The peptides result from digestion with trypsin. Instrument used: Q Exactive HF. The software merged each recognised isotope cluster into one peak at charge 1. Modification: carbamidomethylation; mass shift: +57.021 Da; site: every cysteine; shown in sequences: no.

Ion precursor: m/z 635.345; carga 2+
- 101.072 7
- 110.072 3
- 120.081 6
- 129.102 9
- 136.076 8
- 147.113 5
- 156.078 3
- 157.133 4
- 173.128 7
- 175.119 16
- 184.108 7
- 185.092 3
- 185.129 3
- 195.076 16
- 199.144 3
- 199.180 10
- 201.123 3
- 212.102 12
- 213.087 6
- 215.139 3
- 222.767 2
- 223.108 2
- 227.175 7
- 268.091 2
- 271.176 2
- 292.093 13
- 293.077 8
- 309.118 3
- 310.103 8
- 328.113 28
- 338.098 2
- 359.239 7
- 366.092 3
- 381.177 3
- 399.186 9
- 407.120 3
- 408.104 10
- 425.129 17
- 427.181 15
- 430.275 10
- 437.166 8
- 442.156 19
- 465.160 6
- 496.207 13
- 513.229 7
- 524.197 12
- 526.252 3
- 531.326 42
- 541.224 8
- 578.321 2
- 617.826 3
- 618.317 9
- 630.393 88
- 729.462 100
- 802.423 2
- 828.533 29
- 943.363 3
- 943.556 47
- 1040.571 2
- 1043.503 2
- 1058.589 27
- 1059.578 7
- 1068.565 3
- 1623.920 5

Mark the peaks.
| m/z | ion |
|---|---|
| 175.119 | y1 |
| 359.239 | y3 |
| 430.275 | y4 |
| 531.326 | y5 |
| 630.393 | y6 |
| 729.462 | y7 |
| 828.533 | y8 |
| 943.556 | y9 |
| 1058.589 | y10 |
| 578.321 | y11 2+ |
| 212.102 | b2 |
| 442.156 | b4 |
| 541.224 | b5 |
| 271.176 | y2-NH3 |
| 1040.571 | y10-H2O |
| 195.076 | b2-NH3 |
| 309.118 | b3-H2O |
| 310.103 | b3-NH3 |
| 425.129 | b4-NH3 |
| 524.197 | b5-NH3 |
| 184.108 | a2 |
| 513.229 | a5 |
| 157.133 | AL-CO internal |
| 173.128 | VT-CO internal |
| 185.092 | PD-CO internal |
| 185.129 | AL internal |
| 199.144 | VV internal |
| 201.123 | VT internal |
| 213.087 | PD internal |
| 328.113 | PDD internal |
| 427.181 | PDDV internal |
| 526.252 | PDDVV internal |

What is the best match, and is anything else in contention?
NPDDVVVTAALR
Confidence: 99%

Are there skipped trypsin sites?
No missed sites.

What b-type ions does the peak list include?
b2, b4 and b5.

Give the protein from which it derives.
3-ketoacyl-CoA thiolase (BJF96_g2955, A0A2J8E927), residues 27 to 38.

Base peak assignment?
m/z 729.462: y7, the last 7 residues (VVTAALR), charge 1+.